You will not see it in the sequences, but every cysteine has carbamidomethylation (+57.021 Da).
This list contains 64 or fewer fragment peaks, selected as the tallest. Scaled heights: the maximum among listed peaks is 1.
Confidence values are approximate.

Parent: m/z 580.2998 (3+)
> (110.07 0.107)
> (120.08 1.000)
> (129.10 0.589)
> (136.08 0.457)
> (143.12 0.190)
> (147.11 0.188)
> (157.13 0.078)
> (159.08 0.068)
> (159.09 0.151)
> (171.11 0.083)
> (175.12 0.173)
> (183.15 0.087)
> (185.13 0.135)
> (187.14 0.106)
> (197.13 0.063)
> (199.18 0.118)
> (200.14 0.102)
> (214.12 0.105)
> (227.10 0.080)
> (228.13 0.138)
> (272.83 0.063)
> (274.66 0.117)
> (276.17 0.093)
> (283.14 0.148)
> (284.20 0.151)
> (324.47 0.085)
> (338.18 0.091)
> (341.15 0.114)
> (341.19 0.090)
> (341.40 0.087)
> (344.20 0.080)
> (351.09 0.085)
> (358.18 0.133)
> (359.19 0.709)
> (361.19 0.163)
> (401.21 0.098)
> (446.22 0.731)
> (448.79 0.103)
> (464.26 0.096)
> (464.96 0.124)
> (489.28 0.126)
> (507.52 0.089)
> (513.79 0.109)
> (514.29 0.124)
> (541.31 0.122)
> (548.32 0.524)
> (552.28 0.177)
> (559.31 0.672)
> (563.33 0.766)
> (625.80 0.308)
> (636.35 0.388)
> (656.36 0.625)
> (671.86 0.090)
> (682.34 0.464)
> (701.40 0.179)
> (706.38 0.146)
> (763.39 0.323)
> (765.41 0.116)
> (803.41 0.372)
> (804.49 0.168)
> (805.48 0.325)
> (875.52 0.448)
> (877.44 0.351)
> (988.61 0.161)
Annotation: y1 147.11 | y3 359.19 | y4 446.22 | y5 559.31 | y6 706.38 | y7 763.39 | y8 877.44 | y10²⁺ 552.28 | y11²⁺ 625.80 | b2 276.17 | b4 489.28 | b5 636.35 | y1-H2O 129.10 | y3-H2O 341.19 | b12-NH3²⁺ 682.34 | internal VN 214.12 | internal PE 227.10 | internal PEN 341.15 | internal VNF 361.19 | imm F 120.08
Candidates, best first: {"FKVNFPENGFLSPDK": "confident, 99%"}
Precursor mass error: +2.8 ppm
Neutral mass: 1737.878 Da
Stretches of unproven order: F1-K2, V3-N4, P6-E7, P13-D14

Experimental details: Origin (species): Homo sapiens. Ions fragmented via HCD.